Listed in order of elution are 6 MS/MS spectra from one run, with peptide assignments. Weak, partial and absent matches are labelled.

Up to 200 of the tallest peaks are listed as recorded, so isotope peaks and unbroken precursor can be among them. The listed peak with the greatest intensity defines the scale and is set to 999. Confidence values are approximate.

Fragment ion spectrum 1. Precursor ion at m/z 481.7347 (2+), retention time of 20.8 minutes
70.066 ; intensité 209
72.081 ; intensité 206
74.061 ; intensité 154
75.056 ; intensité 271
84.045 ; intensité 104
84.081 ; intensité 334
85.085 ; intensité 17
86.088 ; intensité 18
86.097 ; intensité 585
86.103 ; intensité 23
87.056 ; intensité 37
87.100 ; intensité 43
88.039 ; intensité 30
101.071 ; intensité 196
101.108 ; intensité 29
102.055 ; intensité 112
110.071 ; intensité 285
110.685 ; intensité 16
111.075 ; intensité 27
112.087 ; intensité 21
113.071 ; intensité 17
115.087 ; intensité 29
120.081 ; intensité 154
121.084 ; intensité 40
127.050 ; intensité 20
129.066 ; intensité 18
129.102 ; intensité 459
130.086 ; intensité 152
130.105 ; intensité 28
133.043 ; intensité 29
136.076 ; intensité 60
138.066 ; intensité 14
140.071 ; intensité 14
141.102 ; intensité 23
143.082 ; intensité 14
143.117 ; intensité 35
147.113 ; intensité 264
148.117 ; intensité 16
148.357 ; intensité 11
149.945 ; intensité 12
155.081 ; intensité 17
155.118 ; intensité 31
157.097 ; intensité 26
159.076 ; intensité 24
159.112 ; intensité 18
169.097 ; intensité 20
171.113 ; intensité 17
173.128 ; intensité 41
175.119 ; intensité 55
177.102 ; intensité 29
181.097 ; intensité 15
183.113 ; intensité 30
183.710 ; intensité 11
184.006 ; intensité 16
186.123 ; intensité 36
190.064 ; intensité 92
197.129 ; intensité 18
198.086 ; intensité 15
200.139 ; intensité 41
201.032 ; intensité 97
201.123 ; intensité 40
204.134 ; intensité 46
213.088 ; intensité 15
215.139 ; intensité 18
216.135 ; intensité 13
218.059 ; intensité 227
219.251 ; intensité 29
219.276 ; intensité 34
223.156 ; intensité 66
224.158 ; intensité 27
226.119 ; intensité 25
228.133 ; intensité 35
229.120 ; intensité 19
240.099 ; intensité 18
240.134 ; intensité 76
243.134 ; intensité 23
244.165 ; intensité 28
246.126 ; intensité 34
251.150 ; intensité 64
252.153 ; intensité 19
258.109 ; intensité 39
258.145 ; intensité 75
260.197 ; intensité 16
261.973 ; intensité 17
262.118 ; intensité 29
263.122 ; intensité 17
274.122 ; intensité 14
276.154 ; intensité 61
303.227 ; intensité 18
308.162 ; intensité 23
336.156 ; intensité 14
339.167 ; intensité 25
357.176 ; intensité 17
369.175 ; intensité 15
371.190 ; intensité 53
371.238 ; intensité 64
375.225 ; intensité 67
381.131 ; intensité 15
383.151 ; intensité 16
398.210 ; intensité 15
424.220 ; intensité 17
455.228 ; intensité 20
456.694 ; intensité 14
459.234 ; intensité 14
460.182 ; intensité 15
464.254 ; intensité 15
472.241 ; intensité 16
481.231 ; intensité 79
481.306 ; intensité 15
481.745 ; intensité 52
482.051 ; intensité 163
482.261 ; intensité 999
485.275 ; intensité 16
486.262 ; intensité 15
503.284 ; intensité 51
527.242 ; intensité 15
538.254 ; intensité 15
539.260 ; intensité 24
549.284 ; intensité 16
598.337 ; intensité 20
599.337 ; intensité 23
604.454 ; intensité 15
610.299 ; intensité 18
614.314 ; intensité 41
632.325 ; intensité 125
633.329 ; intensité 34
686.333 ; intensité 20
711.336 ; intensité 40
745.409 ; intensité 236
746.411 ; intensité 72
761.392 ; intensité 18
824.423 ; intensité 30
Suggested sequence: GC[Carbamidomethyl]LEQVEK - near certain
Fragment assignments:
  72.081 imm(V)
  84.045 imm(E-18)
  84.081 imm(K-17)
  85.085 imm(K-17) iso1
  86.097 imm(L/I)
  87.100 imm(L/I) iso1
  101.071 imm(Q)
  101.108 imm(K)
  102.055 imm(E)
  129.102 y1-18
  130.086 y1-17
  130.105 y1-18 iso1
  133.043 imm(C(cam))
  147.113 y1
  148.117 y1 iso1
  190.064 a2
  218.059 b2
  258.145 y2-18
  276.154 y2
  339.167 int EQV-18
  357.176 int EQV
  371.190 int LEQ
  375.225 y3
  460.182 b4
  485.275 y4-18
  486.262 y4-17
  503.284 y4
  614.314 y5-18
  632.325 y5
  633.329 y5 iso1
  745.409 y6
  746.411 y6 iso1

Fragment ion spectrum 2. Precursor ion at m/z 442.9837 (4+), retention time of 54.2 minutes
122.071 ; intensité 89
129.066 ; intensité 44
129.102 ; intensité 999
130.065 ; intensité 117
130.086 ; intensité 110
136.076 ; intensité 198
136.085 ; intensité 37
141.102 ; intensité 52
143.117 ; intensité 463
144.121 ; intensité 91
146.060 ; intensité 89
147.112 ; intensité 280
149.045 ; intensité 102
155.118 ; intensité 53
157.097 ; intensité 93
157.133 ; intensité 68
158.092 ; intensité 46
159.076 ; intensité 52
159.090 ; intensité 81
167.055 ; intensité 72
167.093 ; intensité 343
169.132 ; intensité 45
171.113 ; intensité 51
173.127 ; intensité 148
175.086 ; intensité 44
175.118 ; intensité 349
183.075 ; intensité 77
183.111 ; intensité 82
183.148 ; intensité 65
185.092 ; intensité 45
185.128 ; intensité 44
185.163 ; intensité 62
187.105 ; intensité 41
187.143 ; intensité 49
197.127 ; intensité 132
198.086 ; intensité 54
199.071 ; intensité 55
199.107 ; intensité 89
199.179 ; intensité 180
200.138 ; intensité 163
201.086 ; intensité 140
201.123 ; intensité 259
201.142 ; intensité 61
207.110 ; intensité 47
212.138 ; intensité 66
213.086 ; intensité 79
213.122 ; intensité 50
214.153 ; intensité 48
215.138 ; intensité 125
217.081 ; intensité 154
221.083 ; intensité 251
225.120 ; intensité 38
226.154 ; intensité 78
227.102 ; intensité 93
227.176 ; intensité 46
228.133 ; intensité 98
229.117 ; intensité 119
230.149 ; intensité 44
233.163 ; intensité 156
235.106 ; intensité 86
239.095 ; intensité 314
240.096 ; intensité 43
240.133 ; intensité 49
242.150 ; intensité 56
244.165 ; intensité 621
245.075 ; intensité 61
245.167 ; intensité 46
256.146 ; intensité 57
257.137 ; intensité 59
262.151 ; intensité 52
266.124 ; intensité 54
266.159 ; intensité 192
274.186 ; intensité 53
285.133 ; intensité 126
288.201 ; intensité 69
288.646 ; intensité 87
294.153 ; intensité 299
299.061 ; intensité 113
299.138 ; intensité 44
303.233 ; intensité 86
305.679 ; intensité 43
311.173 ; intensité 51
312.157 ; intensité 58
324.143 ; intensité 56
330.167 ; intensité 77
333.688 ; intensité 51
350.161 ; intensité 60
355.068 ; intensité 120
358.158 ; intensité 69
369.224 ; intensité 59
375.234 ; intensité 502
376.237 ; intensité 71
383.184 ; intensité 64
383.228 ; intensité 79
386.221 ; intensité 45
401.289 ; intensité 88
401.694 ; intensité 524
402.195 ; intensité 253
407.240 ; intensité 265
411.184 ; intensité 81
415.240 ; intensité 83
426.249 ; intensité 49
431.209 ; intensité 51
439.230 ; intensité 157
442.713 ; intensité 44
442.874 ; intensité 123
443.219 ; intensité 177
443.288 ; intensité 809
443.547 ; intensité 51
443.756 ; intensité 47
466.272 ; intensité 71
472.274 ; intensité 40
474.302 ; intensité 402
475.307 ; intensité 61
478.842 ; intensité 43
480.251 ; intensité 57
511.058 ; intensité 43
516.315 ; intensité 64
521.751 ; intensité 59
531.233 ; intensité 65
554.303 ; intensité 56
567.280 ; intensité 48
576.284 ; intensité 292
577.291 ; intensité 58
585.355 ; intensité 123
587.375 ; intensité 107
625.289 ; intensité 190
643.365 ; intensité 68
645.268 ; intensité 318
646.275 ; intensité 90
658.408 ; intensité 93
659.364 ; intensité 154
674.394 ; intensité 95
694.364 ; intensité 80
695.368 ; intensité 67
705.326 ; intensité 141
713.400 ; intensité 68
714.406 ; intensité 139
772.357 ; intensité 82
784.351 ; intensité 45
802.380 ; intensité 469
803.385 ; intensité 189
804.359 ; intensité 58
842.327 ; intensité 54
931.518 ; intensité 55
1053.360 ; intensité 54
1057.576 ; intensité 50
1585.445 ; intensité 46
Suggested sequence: [Carbamidomethyl]-HVLFGTVGVPEHTYR - likely; H[Carbamidomethyl]VLFGTVGVPEHTYR - long shot
Fragment assignments for the first candidate:
  136.076 imm(Y)
  158.092 y1-17
  167.093 a1
  175.118 y1
  266.159 a2
  288.646 y4(2+)
  294.153 b2
  401.694 y6(2+)
  402.195 y6(2+) iso1
  407.240 b3
  439.230 y3
  554.303 b4
  576.284 y4
  577.291 y4 iso1
  694.364 b6-18
  695.368 b6-18 iso1
  705.326 y5
  802.380 y6
  803.385 y6 iso1

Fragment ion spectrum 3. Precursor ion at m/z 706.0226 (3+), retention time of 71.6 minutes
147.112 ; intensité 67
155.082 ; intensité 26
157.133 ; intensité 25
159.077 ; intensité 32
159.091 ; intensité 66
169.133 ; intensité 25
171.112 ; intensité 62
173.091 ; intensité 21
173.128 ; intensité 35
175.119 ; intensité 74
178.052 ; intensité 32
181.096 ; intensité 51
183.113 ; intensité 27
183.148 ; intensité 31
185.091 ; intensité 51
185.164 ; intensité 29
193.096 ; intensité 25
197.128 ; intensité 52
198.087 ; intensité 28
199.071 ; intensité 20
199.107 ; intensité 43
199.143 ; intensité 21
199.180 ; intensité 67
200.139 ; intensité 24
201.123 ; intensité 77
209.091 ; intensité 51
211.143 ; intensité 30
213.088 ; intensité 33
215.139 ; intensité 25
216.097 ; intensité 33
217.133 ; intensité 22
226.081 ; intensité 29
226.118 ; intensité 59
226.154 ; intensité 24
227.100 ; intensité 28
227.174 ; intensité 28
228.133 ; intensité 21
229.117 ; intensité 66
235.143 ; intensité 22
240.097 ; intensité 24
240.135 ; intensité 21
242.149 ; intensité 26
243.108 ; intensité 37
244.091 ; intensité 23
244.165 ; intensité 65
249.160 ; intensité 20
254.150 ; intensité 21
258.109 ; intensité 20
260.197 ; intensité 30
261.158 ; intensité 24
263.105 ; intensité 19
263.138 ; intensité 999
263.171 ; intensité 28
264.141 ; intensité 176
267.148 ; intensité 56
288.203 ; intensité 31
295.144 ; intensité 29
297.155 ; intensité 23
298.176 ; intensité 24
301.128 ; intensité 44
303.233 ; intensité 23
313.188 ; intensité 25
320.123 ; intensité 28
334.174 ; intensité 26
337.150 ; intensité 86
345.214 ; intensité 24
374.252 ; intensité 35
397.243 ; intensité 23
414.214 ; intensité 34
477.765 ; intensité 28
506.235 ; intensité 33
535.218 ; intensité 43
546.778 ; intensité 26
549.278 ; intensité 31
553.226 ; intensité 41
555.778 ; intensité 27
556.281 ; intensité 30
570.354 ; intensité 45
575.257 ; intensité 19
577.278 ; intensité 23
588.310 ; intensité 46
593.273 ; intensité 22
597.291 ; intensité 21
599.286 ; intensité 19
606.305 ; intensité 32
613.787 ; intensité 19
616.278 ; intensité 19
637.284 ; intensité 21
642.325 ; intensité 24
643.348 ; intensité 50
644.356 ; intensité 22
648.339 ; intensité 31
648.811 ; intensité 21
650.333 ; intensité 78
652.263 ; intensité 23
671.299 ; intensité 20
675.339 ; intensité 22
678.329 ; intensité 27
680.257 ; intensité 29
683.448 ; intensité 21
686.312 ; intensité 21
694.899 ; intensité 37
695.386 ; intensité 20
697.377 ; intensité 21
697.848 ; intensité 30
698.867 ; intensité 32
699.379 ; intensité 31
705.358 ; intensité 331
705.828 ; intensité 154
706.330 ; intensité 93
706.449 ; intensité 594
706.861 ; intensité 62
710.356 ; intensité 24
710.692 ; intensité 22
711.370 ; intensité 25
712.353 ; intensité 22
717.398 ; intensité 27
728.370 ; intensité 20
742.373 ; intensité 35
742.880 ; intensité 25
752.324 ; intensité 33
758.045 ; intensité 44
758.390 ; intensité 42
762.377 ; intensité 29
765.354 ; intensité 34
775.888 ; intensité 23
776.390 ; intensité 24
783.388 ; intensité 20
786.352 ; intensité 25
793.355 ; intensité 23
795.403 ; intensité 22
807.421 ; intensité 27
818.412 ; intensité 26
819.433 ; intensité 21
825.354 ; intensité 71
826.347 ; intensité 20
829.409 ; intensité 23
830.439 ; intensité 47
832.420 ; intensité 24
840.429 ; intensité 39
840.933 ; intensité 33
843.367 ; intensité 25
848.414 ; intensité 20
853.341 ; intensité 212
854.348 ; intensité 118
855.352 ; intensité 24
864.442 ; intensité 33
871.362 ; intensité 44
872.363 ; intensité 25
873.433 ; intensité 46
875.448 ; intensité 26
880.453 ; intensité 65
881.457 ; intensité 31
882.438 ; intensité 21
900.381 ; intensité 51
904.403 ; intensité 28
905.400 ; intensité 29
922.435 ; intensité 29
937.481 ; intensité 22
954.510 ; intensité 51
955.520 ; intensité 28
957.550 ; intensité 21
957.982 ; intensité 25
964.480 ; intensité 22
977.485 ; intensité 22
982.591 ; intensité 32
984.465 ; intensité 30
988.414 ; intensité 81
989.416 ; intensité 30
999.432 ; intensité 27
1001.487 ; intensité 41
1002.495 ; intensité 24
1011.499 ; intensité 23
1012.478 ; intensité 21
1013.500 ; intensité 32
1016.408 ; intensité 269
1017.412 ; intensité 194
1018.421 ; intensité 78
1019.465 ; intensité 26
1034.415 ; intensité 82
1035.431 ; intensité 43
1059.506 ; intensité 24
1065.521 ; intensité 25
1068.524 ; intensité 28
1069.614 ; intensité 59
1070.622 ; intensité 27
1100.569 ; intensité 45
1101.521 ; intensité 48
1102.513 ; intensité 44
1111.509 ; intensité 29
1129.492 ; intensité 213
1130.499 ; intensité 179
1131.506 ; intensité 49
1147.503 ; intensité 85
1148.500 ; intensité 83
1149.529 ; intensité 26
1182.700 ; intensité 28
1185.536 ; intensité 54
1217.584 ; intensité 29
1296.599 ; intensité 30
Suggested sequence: no confident match

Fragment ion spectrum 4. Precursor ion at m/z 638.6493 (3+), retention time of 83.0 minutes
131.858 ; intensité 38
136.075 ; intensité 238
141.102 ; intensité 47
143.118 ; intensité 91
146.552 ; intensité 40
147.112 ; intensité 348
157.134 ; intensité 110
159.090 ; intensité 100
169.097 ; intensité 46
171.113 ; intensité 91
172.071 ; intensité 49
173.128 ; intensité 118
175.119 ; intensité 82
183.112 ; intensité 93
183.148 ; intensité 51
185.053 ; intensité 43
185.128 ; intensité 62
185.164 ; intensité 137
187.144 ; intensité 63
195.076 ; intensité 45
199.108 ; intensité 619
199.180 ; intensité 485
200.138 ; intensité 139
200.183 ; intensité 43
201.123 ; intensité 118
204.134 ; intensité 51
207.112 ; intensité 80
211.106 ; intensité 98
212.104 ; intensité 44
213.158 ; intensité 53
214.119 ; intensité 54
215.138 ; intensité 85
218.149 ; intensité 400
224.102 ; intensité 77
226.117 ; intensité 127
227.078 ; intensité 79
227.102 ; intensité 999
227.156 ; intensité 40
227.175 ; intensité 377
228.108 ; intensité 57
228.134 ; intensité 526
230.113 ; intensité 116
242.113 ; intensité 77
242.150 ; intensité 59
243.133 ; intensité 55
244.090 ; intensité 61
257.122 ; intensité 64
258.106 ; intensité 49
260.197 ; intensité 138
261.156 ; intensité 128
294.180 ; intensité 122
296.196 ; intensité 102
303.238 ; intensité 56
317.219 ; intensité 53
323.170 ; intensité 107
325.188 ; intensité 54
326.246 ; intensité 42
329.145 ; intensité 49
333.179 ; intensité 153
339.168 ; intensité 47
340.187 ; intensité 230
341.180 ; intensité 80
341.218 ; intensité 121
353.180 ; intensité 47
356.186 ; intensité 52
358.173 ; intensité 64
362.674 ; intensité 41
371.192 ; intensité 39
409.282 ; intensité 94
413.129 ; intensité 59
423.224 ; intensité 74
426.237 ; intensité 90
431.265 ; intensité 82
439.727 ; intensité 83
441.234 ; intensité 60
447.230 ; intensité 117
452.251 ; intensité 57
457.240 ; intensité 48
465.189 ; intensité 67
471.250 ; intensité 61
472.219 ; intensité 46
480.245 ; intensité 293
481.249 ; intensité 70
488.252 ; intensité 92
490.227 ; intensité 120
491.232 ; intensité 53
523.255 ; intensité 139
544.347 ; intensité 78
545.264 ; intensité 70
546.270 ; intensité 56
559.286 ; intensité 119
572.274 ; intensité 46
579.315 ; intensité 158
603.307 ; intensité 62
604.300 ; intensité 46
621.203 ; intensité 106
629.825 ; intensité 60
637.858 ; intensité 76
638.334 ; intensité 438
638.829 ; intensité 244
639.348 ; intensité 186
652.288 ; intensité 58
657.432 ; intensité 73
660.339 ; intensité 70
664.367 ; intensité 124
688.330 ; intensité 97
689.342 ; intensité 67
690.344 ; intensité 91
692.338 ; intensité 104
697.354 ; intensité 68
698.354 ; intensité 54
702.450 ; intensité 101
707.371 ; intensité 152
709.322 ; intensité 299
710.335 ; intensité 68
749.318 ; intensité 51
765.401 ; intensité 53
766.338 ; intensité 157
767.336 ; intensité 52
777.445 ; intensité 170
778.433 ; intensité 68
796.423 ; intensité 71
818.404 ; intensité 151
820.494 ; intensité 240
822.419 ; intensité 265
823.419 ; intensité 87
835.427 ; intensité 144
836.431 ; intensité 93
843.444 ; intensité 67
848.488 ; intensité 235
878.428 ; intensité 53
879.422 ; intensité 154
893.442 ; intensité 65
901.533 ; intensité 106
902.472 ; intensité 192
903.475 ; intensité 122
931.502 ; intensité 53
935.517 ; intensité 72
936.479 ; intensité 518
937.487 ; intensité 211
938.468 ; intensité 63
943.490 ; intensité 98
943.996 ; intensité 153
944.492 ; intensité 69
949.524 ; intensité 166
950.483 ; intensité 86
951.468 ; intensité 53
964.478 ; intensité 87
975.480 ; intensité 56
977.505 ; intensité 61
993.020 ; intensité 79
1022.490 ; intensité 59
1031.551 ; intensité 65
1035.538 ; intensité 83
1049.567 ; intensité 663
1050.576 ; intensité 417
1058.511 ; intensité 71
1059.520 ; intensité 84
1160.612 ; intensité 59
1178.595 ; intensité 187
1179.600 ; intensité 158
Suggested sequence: GH[Carbamidomethyl]TGIGELAAALNEFDNK - long shot; [Carbamidomethyl]-GHTGIGELAAALNEFDNK - long shot
Fragment assignments for the first candidate:
  147.112 y1
  261.156 y2
  358.173 y3-18
  447.230 b9(2+)
  523.255 b5
  603.307 y11(2+)
  652.288 y5
  709.322 b7
  749.318 y6-17
  766.338 y6
  767.336 y6 iso1
  818.404 b16-18(2+)
  822.419 b8
  823.419 b8 iso1
  879.422 y7
  893.442 b9
  964.478 b10
  1035.538 b11

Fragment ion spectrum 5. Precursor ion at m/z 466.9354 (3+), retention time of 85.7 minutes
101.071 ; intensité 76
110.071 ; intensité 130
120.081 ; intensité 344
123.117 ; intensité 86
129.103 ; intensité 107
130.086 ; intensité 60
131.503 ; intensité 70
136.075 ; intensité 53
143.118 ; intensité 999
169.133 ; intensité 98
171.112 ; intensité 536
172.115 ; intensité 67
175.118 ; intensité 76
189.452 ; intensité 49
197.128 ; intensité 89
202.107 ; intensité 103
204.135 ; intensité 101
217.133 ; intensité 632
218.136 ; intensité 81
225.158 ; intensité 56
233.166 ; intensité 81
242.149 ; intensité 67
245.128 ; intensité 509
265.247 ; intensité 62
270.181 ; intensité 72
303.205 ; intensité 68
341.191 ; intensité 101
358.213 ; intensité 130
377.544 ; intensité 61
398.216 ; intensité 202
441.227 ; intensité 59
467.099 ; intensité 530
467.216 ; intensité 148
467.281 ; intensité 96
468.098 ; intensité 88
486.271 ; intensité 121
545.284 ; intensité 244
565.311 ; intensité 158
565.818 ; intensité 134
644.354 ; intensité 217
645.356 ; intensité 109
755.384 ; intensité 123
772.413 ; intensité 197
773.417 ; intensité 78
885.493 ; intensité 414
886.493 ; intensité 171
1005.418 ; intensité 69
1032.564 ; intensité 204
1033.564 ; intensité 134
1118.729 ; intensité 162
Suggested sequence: GIVPFLQVFGHGK - near certain
Fragment assignments:
  101.071 imm(Q)
  110.071 imm(H)
  120.081 imm(F)
  129.103 y1-18
  130.086 y1-17
  143.118 a2
  169.133 int VP-28
  171.112 b2
  172.115 b2 iso1
  197.128 int VP
  204.135 y2
  217.133 int PF-28
  218.136 int PF-28 iso1
  242.149 int LQ
  245.128 int PF
  270.181 b3
  341.191 y3
  358.213 int PFL
  398.216 y4
  441.227 int VFGH
  486.271 int PFLQ
  545.284 y5
  565.311 y10(2+)
  644.354 y6
  645.356 y6 iso1
  755.384 y7-17
  772.413 y7
  773.417 y7 iso1
  885.493 y8
  886.493 y8 iso1
  1032.564 y9
  1033.564 y9 iso1

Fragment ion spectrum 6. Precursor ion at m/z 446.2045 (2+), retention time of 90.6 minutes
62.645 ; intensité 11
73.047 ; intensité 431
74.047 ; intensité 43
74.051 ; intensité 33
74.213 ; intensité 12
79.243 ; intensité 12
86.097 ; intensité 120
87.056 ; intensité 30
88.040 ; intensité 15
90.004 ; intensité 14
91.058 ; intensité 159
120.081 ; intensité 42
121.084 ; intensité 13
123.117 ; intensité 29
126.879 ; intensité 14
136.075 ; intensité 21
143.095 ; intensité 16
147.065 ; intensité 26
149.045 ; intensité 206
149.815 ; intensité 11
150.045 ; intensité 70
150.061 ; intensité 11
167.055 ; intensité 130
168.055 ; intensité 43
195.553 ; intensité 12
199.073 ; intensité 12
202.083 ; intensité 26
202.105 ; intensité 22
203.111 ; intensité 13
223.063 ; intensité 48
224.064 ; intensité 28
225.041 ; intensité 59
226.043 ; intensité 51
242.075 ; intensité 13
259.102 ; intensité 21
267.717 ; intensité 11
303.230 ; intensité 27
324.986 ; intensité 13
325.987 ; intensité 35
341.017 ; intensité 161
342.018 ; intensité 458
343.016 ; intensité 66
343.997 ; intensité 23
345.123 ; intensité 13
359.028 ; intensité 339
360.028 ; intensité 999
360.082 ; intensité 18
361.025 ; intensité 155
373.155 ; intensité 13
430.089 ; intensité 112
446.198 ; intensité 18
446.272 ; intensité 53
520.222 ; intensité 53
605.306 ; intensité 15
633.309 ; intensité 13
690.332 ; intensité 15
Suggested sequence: not identified

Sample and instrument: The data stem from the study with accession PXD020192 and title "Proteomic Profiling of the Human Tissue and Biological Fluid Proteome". The sample was sourced from Homo sapiens. Digestion protease: trypsin. Spectra were acquired by HCD fragmentation; the instrument was Q Exactive HF.